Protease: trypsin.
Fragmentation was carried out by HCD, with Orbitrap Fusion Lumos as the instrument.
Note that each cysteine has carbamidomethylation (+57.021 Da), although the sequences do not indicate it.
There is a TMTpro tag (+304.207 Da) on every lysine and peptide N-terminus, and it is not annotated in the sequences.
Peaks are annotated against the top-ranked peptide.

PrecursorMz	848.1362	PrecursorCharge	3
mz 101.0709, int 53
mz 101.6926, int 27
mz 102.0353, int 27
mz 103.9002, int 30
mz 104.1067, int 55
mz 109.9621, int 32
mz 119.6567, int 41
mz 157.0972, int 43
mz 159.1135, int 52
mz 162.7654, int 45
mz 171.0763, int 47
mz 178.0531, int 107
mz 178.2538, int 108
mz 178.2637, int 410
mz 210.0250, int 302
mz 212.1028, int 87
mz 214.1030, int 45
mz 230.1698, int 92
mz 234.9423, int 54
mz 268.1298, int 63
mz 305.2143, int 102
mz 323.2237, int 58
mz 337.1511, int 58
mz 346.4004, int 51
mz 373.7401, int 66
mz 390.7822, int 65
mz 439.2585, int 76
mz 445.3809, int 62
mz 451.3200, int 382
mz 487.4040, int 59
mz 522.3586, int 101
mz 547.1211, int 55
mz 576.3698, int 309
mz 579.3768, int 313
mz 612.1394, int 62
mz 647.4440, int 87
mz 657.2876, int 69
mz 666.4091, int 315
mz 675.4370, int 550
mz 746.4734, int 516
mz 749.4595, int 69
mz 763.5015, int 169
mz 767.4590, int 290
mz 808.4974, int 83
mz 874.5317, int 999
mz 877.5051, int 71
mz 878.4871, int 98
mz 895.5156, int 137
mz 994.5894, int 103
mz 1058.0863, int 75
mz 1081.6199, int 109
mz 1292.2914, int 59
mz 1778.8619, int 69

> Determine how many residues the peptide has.
It has 20 residues.

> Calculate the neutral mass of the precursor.
The neutral mass is 2541.387 Da, from (m/z − 1.00728) × 3.

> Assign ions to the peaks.
101.0709 = Q immonium, 305.2143 = whole tag, 439.2585 = y6-H2O++, 451.3200 = y1, 522.3586 = y2, 576.3698 = b3, 579.3768 = y3, 647.4440 = a4, 666.4091 = y4, 675.4370 = b4, 746.4734 = b5, 767.4590 = y5, 874.5317 = b6, 877.5051 = y6-H2O, 878.4871 = y6-NH3, 895.5156 = y6, 994.5894 = y7, 1081.6199 = y8

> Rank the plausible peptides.
ASLVAQPSTSSQSVQTSGAK
Est. probability: 99%

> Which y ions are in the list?
y1, y2, y3, y4, y5, y6, y7 and y8.

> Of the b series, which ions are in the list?
b3, b4, b5 and b6.

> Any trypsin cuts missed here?
Zero.